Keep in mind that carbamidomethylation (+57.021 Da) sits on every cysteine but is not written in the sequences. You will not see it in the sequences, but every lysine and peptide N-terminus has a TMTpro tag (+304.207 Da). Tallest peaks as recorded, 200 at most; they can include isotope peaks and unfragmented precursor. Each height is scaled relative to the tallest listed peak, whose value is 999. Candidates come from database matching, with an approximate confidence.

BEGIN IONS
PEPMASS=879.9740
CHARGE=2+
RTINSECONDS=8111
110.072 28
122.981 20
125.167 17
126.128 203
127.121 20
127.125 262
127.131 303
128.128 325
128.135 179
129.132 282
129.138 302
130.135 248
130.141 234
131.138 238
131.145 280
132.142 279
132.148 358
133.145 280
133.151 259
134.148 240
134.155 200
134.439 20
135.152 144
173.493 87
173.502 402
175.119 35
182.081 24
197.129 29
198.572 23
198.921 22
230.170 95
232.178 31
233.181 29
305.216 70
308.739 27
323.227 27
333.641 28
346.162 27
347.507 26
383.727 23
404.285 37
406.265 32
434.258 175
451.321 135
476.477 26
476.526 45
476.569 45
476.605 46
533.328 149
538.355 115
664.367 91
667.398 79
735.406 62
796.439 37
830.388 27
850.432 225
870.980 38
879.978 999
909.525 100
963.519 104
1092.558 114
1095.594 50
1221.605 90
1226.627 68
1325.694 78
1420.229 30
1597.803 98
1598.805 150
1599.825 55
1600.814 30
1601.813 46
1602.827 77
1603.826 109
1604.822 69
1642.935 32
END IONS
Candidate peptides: {"EVMADLEESK": "99%"}
Monoisotopic mass: 1757.9366 Da; Matched intensity: 79%; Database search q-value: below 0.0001; From protein: AMP deaminase 2 (Ampd2, Q9DBT5)
Marked peaks: 879.98 = p++; 132.15 = tag reporter; 128.13 = tag reporter; 127.13 = tag reporter; 129.14 = tag reporter; 129.13 = tag reporter; 131.15 = tag reporter; 133.15 = tag reporter; 132.14 = tag reporter; 127.13 = tag reporter; 133.15 = tag reporter; 130.14 = tag reporter; 134.15 = tag reporter; 131.14 = tag reporter; 130.14 = tag reporter; 850.43 = b5; 126.13 = tag reporter; 134.16 = tag reporter; 128.14 = tag reporter; 434.26 = b1; 533.33 = b2; 135.15 = tag reporter; 451.32 = y1; 538.36 = y2; 1092.56 = b7; 963.52 = b6; 909.53 = y5; 664.37 = b3; 1221.61 = b8; 667.40 = y3; 1325.69 = y9; 305.22 = whole tag; 1226.63 = y8; 735.41 = b4; 1095.59 = y7; 870.98 = p-H2O++; 796.44 = y4; 406.27 = a1; 127.12 = tag reporter

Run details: The material is from Mus musculus. The study tests whether the microbial metabolite imidazole propionate (ImP) drives atherosclerosis through the imidazoline-1 receptor in myeloid cells. Mouse bone marrow-derived macrophages and embryonic fibroblasts were treated in vitro with or without ImP (10 µM), with or without the receptor antagonist AGN192403, for 3 h, then analysed by proteomics and phosphoproteomics. Peptides were produced with trypsin as the protease. For these measurements the instrument was Orbitrap Fusion and fragmentation was done by HCD.